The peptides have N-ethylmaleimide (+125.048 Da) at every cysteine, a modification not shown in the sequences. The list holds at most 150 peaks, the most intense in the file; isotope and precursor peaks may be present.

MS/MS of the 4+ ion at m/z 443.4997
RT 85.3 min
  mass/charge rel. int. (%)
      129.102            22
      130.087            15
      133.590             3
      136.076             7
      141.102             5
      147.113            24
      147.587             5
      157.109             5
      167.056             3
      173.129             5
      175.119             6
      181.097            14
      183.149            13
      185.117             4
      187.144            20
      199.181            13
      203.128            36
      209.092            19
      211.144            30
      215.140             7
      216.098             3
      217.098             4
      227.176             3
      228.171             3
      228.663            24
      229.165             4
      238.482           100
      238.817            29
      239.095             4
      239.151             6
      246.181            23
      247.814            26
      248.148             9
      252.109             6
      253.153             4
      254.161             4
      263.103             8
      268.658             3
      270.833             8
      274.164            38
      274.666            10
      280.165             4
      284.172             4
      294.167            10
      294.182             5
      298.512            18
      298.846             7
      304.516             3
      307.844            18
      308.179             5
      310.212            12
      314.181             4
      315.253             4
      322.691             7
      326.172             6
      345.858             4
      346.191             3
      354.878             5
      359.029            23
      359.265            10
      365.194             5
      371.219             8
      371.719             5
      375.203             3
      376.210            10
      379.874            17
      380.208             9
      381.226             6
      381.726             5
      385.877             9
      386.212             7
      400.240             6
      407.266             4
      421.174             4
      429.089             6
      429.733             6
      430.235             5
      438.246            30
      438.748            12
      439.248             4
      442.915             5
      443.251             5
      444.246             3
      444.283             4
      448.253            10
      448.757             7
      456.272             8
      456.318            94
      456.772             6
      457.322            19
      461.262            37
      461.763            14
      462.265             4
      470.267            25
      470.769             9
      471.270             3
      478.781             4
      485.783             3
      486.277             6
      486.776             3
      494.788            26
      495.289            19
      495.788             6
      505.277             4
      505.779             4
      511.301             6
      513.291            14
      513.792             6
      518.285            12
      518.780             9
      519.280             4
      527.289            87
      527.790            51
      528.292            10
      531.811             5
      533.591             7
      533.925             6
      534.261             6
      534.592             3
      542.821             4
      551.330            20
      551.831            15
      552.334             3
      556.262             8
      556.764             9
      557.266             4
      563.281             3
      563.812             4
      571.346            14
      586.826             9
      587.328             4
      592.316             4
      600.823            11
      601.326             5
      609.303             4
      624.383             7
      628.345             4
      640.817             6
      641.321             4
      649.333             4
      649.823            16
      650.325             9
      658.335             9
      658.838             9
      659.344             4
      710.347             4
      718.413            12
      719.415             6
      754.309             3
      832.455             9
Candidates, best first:
#1 RHPRPPPTNFDPLVK, 99%
Chemical formula: C81H127N25O20
Calculated mass: 1769.9689 Da
Error: +0.4 ppm
Bond coverage: 12 of 14
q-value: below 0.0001
Ions assigned:
y1 147.113
y2 246.181
y3 359.265
y4 456.318
y4 2+ 228.663
y5 571.346
y6 718.413
y7 832.455
b2 294.167
b2 2+ 147.587
b4 2+ 274.164
b5 2+ 322.691
b6 2+ 371.219
b6 3+ 247.814
b7 3+ 280.165
b8 2+ 470.267
b9 2+ 527.289
b10 2+ 600.823
b11 2+ 658.335
y1-H2O 129.102
y1-NH3 130.087
y2-H2O 228.171
b5-NH3 2+ 314.181
b8-H2O 2+ 461.262
b9-H2O 2+ 518.285
b10-NH3 2+ 592.316
b11-H2O 2+ 649.333
b11-NH3 2+ 649.823
int PL-CO 183.149
int PL 211.144
int TN 216.098
int PR 254.161
int FD 263.103
int PLV 310.212
int DPL 326.172
y4 2+ 13C 229.165
b6 3+ 13C 248.148
b4 2+ 13C 274.666
b6 2+ 13C 371.719
y4 13C 457.322
b8-H2O 2+ 13C 461.763
b8-H2O 2+ 13C2 462.265
b8 2+ 13C 470.769
b8 2+ 13C2 471.270
b9 2+ 13C 527.790
b9 2+ 13C2 528.292
b10 2+ 13C 601.326
b11-NH3 2+ 13C 650.325
b11 2+ 13C 658.838
b11 2+ 13C2 659.344
y6 13C 719.415

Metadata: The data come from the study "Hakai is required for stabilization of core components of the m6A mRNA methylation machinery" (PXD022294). The sample is from Drosophila melanogaster. Recorded for this sample: strain: S2R+; material: cells; genotype: control knockdown (lacZ dsRNA). enzyme=trypsin. Tandem mass spectra were obtained on Q Exactive Plus by means of HCD fragmentation.